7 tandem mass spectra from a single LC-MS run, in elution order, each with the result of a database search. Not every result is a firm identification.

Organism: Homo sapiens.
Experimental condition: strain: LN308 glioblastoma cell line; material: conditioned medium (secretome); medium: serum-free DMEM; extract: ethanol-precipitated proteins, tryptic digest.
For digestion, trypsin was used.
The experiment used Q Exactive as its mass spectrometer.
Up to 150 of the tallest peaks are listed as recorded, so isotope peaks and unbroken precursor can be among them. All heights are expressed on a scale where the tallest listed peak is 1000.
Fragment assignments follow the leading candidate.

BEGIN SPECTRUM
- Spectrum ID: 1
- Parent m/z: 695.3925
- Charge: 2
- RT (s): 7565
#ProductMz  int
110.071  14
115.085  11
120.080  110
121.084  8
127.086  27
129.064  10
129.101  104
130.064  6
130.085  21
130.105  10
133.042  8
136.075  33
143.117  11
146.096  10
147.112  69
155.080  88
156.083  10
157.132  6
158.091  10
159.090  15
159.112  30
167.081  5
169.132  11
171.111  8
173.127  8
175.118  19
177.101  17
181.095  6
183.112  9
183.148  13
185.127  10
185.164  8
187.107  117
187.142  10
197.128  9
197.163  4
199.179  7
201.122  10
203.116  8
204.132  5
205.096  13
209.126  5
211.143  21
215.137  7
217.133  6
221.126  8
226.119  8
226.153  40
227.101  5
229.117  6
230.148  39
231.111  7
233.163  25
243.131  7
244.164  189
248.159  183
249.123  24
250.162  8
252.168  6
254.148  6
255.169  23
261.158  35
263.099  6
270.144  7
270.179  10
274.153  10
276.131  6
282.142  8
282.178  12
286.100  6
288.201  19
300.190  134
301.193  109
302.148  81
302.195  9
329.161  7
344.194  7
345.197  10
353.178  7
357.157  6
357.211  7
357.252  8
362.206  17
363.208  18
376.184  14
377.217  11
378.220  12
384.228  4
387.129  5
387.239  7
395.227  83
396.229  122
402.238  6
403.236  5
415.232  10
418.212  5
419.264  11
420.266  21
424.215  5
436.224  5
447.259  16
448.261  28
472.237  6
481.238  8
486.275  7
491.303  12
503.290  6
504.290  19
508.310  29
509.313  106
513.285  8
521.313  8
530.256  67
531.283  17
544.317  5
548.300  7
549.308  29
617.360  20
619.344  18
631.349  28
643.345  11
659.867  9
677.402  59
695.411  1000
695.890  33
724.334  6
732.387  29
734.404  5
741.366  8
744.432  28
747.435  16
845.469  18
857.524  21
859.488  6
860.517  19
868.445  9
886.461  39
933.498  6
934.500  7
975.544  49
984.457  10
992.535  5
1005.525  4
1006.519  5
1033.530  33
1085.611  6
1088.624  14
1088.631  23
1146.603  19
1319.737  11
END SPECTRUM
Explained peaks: 147.112 -> y1, 244.164 -> y2, 619.344 -> y5, 747.435 -> y6, 860.517 -> y7, 975.544 -> y8, 1088.631 -> y9, 155.080 -> b2, 302.148 -> b3, 415.232 -> b4, 530.256 -> b5, 643.345 -> b6, 886.461 -> b8, 1033.530 -> b9, 1146.603 -> b10, 129.101 -> y1-H2O, 130.085 -> y1-NH3, 226.153 -> y2-H2O, 377.217 -> b7-H2O^2, 868.445 -> b8-H2O, 127.086 -> a2, 274.153 -> a3, 387.239 -> a4, 357.211 -> internal DLK, 376.184 -> internal FLD, 472.237 -> internal DLKD, 120.080 -> imm F, 121.084 -> imm F isotope, 130.105 -> y1-H2O isotope, 156.083 -> b2 isotope
Ranked matches:
  (+26.02)-AGFLDLKDFLPK (60%)
  something unlisted (40%)

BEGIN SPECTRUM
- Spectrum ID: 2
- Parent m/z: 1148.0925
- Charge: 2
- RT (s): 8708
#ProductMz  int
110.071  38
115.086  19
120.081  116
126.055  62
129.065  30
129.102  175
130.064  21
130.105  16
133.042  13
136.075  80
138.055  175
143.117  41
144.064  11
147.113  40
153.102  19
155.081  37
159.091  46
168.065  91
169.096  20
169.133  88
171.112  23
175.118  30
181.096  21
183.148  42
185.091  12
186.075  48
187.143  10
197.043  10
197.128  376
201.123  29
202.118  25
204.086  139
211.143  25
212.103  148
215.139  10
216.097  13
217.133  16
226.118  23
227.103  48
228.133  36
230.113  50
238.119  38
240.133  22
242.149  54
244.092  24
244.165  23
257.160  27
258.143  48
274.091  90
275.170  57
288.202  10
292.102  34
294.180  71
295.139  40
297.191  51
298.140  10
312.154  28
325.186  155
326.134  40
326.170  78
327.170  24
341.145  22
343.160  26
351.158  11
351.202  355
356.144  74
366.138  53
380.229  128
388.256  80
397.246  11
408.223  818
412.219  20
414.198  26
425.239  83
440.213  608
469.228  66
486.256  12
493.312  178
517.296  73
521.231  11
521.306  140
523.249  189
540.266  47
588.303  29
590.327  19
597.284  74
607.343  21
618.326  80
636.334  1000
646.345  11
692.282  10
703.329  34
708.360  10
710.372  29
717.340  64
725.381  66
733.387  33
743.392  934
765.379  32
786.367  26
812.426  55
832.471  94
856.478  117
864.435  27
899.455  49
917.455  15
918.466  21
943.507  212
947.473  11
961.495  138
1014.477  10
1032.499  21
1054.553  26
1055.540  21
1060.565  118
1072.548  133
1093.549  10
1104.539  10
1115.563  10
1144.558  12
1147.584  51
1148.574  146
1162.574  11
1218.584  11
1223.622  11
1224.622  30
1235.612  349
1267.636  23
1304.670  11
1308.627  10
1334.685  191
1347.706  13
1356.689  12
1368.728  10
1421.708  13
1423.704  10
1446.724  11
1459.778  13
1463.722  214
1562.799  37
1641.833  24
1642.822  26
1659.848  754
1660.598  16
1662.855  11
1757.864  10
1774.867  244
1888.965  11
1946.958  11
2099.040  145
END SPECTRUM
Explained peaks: 147.113 -> y1, 275.170 -> y2, 388.256 -> y3, 517.296 -> y4, 646.345 -> y5, 743.392 -> y6, 856.478 -> y7, 943.507 -> y8, 1072.548 -> y9, 1235.612 -> y10, 1334.685 -> y11, 1463.722 -> y12, 1562.799 -> y13, 1659.848 -> y14, 1774.867 -> y15, 2099.040 -> y19, 197.128 -> b2, 294.180 -> b3, 351.202 -> b4, 408.223 -> b5, 521.306 -> b6, 636.334 -> b7, 733.387 -> b8, 961.495 -> b10, 1060.565 -> b11, 1223.622 -> b12, 129.102 -> y1-H2O, 257.160 -> y2-H2O, 258.143 -> y2-NH3, 725.381 -> y6-H2O, 1218.584 -> y10-NH3, 1641.833 -> y14-H2O, 1642.822 -> y14-NH3, 618.326 -> b7-H2O, 169.133 -> a2, 380.229 -> a5, 493.312 -> a6, 143.117 -> internal GL-CO, 155.081 -> internal GP, 171.112 -> internal GL, 183.148 -> internal LP-CO, 201.123 -> internal SL, 211.143 -> internal LP, 212.103 -> internal GPG, 227.103 -> internal PE, 228.133 -> internal GGL, 242.149 -> internal LQ, 312.154 -> internal DPV, 325.186 -> internal PGGL, 326.170 -> internal LDP, 343.160 -> internal GGLD, 356.144 -> internal PEE, 425.239 -> internal LDPV, 440.213 -> internal PGGLD, 469.228 -> internal LPEE, 588.303 -> internal PVEVY, 597.284 -> internal PEELQ, 717.340 -> internal PVEVYE, 136.075 -> imm Y, 130.105 -> y1-H2O isotope, 327.170 -> internal LDP isotope
Ranked matches:
  (+26.02)-LGPGGLDPVEVYESLPEELQK (90%)

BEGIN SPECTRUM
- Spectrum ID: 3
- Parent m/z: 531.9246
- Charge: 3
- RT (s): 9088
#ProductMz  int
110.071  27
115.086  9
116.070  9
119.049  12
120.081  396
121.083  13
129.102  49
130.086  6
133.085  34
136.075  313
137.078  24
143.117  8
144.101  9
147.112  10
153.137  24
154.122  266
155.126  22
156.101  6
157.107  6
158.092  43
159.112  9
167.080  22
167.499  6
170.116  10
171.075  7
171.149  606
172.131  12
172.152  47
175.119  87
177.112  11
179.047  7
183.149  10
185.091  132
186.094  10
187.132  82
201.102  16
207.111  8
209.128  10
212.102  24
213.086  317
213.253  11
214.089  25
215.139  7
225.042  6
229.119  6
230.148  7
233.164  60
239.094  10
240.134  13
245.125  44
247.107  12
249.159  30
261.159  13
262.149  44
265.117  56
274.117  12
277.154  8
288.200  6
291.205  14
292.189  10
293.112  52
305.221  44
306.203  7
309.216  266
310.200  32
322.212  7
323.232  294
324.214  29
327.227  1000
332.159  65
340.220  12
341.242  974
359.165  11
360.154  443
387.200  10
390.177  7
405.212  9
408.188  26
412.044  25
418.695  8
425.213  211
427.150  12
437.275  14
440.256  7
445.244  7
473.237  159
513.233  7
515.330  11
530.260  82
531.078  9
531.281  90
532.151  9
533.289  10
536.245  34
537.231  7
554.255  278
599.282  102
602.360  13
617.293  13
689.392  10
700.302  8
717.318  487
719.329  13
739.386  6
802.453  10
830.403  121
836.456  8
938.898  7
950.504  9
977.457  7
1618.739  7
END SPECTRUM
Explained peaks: 175.119 -> y1, 262.149 -> y2, 425.213 -> y3, 554.255 -> y4, 717.318 -> y5, 359.165 -> y5^2, 830.403 -> y6, 213.086 -> b2, 360.154 -> b3, 473.237 -> b4, 530.260 -> b5, 617.293 -> b6, 157.107 -> y1-H2O, 158.092 -> y1-NH3, 245.125 -> y2-NH3, 408.188 -> y3-NH3, 536.245 -> y4-H2O, 537.231 -> y4-NH3, 599.282 -> b6-H2O, 185.091 -> a2, 332.159 -> a3, 445.244 -> a4, 233.164 -> internal FL-CO, 249.159 -> internal LY-CO, 261.159 -> internal FL, 265.117 -> internal YE-CO, 277.154 -> internal LY, 293.112 -> internal YE, 405.212 -> internal FLGS, 120.081 -> imm F, 136.075 -> imm Y, 121.083 -> imm F isotope, 137.078 -> imm Y isotope, 186.094 -> a2 isotope, 214.089 -> b2 isotope
Ranked matches:
  (+26.02)-DAFLGSFLYEYSR (90%)

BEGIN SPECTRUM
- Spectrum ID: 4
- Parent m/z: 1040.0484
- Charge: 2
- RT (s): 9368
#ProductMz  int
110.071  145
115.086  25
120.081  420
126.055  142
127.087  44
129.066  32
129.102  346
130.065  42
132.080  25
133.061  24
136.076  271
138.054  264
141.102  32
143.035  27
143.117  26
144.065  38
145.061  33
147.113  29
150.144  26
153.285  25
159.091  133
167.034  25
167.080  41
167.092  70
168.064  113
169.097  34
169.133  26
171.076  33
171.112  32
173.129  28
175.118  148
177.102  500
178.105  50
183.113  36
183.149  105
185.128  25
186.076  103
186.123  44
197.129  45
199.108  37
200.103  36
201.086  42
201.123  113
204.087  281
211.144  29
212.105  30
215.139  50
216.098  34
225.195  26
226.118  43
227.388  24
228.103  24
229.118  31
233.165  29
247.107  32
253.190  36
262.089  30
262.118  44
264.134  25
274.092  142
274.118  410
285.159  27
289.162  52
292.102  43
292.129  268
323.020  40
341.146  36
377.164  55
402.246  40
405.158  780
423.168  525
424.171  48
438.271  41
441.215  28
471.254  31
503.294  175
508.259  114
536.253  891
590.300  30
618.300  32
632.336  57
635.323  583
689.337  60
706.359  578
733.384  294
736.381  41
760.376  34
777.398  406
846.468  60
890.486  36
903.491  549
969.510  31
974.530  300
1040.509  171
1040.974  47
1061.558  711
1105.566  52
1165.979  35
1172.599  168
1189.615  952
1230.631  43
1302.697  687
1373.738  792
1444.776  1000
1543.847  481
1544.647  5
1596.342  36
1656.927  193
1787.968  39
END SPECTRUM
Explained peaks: 175.118 -> y1, 289.162 -> y2, 402.246 -> y3, 503.294 -> y4, 632.336 -> y5, 733.384 -> y6, 846.468 -> y7, 903.491 -> y8, 974.530 -> y9, 1061.558 -> y10, 1189.615 -> y11, 1302.697 -> y12, 1373.738 -> y13, 1444.776 -> y14, 1543.847 -> y15, 1656.927 -> y16, 1787.968 -> y17, 292.129 -> b2, 423.168 -> b3, 536.253 -> b4, 635.323 -> b5, 706.359 -> b6, 777.398 -> b7, 890.486 -> b8, 1105.566 -> b10, 1172.599 -> y11-NH3, 274.118 -> b2-H2O, 405.158 -> b3-H2O, 177.102 -> a1, 264.134 -> a2, 508.259 -> a4, 129.066 -> internal AG, 143.117 -> internal VA-CO, 171.112 -> internal VA, 185.128 -> internal AI, 197.129 -> internal LT-H2O, 215.139 -> internal LT, 216.098 -> internal QS, 120.081 -> imm F, 178.105 -> a1 isotope, 424.171 -> b3 isotope
Ranked matches:
  (+57.02)-FSMLVAAIQSAGLTETLNR (70%)
  something unlisted (30%)

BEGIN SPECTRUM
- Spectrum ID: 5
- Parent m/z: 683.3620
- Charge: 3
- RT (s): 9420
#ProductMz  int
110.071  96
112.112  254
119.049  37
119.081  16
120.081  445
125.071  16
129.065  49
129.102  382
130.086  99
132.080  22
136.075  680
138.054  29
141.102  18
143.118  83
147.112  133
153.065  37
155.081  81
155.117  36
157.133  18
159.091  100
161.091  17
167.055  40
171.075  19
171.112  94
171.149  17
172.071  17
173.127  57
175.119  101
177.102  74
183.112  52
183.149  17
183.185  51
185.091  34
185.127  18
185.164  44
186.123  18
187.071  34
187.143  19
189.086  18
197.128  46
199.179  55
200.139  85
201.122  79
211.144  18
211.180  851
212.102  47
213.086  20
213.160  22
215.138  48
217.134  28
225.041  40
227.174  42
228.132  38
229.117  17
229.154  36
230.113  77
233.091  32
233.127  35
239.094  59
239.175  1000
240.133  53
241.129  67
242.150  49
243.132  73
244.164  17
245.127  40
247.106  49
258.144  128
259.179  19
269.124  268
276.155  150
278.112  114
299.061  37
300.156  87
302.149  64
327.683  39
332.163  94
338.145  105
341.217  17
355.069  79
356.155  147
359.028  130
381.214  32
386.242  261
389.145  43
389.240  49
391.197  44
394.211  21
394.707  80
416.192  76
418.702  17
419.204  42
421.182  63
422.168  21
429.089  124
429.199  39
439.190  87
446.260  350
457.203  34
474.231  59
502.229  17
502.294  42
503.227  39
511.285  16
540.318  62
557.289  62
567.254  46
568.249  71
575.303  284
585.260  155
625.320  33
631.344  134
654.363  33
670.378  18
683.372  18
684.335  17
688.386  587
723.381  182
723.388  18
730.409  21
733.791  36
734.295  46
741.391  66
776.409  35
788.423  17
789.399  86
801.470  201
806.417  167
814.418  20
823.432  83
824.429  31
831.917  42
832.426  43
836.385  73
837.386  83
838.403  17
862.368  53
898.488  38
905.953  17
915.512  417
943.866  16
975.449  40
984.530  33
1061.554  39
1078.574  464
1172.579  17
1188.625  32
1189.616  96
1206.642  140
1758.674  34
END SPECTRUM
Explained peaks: 147.112 -> y1, 276.155 -> y2, 389.240 -> y3, 446.260 -> y4, 575.303 -> y5, 688.386 -> y6, 801.470 -> y7, 915.512 -> y8, 1078.574 -> y9, 1206.642 -> y10, 831.917 -> y15^2, 239.175 -> b2, 386.242 -> b3, 540.318 -> b5, 654.363 -> b6, 741.391 -> b7, 129.102 -> y1-H2O, 130.086 -> y1-NH3, 258.144 -> y2-H2O, 557.289 -> y5-H2O, 670.378 -> y6-H2O, 898.488 -> y8-NH3, 1061.554 -> y9-NH3, 1188.625 -> y10-H2O, 1189.616 -> y10-NH3, 723.381 -> b7-H2O, 211.180 -> a2, 143.118 -> internal GL-CO, 155.081 -> internal PG, 161.091 -> internal ST-CO, 171.075 -> internal ST-H2O, 171.112 -> internal GL, 172.071 -> internal GN, 187.071 -> internal EG, 189.086 -> internal ST, 199.179 -> internal IL-CO, 200.139 -> internal NI-CO, 212.102 -> internal TQ-H2O, 215.138 -> internal LE-CO, 217.134 -> internal FP-CO, 227.174 -> internal IL, 228.132 -> internal NI, 230.113 -> internal TQ, 243.132 -> internal LE, 245.127 -> internal FP, 269.124 -> internal PGN, 278.112 -> internal YN, 300.156 -> internal LEG, 302.149 -> internal FPG, 341.217 -> internal NIL, 356.155 -> internal PGNS, 391.197 -> internal YNI, 416.192 -> internal FPGN, 429.199 -> internal EGLE, 457.203 -> internal PGNST, 585.260 -> internal PGNSTQ, 120.081 -> imm F, 136.075 -> imm Y, 832.426 -> y15^2 isotope
Ranked matches:
  (+26.02)-VLFPGNSTQYNILEGLEK (85%)
  something unlisted (15%)

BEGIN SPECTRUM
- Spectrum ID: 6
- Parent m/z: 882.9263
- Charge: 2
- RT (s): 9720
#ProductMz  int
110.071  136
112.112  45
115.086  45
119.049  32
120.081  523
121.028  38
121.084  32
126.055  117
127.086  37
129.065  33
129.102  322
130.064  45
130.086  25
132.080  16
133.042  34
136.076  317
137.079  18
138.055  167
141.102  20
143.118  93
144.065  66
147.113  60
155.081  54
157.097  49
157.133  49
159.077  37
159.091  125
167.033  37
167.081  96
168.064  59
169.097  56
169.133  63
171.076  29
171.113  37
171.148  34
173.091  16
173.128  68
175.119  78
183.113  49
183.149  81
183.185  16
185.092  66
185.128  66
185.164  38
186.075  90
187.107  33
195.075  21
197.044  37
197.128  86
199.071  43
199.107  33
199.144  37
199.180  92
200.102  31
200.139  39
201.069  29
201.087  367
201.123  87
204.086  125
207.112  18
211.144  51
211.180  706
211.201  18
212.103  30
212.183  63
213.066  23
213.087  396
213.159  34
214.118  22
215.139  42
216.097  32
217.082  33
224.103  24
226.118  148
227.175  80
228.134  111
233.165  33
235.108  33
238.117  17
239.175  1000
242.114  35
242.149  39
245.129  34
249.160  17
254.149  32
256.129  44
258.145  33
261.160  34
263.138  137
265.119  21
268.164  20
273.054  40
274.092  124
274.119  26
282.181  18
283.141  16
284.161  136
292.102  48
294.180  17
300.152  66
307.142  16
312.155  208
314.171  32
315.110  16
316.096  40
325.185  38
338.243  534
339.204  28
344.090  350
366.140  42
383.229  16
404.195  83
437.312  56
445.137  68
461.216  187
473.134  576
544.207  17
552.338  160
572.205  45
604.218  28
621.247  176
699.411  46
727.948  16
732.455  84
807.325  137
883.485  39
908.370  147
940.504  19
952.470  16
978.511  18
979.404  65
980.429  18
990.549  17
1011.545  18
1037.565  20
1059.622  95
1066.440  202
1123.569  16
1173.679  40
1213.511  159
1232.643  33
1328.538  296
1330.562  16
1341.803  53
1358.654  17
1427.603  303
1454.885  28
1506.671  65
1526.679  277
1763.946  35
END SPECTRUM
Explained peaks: 147.113 -> y1, 307.142 -> y2, 404.195 -> y3, 461.216 -> y4, 621.247 -> y5, 807.325 -> y6, 908.370 -> y7, 979.404 -> y8, 1066.440 -> y9, 1213.511 -> y10, 1328.538 -> y11, 1427.603 -> y12, 1526.679 -> y13, 239.175 -> b2, 338.243 -> b3, 437.312 -> b4, 552.338 -> b5, 699.411 -> b6, 129.102 -> y1-H2O, 130.086 -> y1-NH3, 604.218 -> y5-NH3, 940.504 -> b9-H2O, 112.112 -> a1, 211.180 -> a2, 127.086 -> internal GP-CO, 155.081 -> internal GP, 159.077 -> internal SA, 171.148 -> internal VV-CO, 173.091 -> internal AT, 199.144 -> internal VV, 207.112 -> internal FS-CO, 235.108 -> internal FS, 314.171 -> internal VVD, 315.110 -> internal C(+57.02)GP, 120.081 -> imm F, 133.042 -> imm C(cam), 159.091 -> imm W, 121.084 -> imm F isotope, 212.183 -> a2 isotope
Ranked matches:
  (+26.02)-LVVVDFSATWC(+57.02)GPC(+57.02)K (85%)
  something unlisted (15%)

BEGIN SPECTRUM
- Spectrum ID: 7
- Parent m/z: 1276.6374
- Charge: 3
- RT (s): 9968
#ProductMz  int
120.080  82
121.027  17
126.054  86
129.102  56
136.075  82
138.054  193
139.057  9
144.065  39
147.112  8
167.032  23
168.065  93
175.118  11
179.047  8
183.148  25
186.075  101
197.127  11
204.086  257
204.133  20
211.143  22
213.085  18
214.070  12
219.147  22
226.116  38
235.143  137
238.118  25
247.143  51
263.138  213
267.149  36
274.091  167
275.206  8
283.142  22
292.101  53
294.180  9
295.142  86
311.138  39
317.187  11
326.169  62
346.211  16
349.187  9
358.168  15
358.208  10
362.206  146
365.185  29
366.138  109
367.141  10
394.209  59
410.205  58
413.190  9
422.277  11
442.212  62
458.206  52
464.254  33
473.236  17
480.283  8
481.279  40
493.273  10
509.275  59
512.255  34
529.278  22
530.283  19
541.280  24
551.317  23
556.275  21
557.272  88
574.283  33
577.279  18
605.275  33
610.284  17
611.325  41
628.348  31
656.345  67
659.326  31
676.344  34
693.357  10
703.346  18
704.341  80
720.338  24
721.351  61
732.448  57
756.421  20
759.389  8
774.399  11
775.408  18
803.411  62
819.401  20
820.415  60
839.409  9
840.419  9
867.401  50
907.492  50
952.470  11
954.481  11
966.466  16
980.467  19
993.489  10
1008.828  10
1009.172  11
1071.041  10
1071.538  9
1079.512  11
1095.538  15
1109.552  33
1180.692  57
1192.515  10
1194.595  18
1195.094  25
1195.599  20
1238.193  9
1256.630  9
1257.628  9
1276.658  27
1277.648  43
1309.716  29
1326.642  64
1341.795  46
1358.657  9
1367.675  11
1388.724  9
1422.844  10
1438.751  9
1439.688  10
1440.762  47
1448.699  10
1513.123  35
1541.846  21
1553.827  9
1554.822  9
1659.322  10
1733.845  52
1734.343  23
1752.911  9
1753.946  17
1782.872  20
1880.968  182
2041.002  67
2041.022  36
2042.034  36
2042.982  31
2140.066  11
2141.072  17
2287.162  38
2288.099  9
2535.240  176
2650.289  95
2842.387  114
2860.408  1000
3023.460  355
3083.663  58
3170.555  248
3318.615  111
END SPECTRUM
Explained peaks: 147.112 -> y1, 275.206 -> y2, 422.277 -> y3, 551.317 -> y4, 907.492 -> y7, 1109.552 -> y9, 1256.630 -> y10, 1440.762 -> y12, 1553.827 -> y13, 1880.968 -> y16, 2041.002 -> y17, 2140.066 -> y18, 2287.162 -> y19, 1194.595 -> y20^2, 2535.240 -> y21, 2650.289 -> y22, 2860.408 -> y24, 3023.460 -> y25, 3170.555 -> y26, 1659.322 -> y27^2, 263.138 -> b2, 362.206 -> b3, 509.275 -> b4, 656.345 -> b5, 803.411 -> b6, 966.466 -> b7, 2042.982 -> b16, 129.102 -> y1-H2O, 2842.387 -> y24-H2O, 235.143 -> a2, 481.279 -> a4, 628.348 -> a5, 183.148 -> internal PL-CO, 211.143 -> internal PL, 219.147 -> internal VF-CO, 247.143 -> internal VF, 267.149 -> internal FF-CO, 283.142 -> internal FY-CO, 295.142 -> internal FF, 311.138 -> internal FY, 326.169 -> internal PLD, 346.211 -> internal VVF, 394.209 -> internal VFF, 442.212 -> internal FFF, 458.206 -> internal FFY, 473.236 -> internal PLDF, 541.280 -> internal VFFF, 574.283 -> internal PLDFT, 605.275 -> internal FFFY, 721.351 -> internal PLDFTF, 120.080 -> imm F, 136.075 -> imm Y, 1195.094 -> y20^2 isotope, 1195.599 -> y20^2 2nd isotope, 1257.628 -> y10 isotope, 1554.822 -> y13 isotope, 2141.072 -> y18 isotope
Ranked matches:
  YVVFFFYPLDFTFVC(+57.02)PTEIIAFSDRAEEFKK picked at isotope +2 (99%)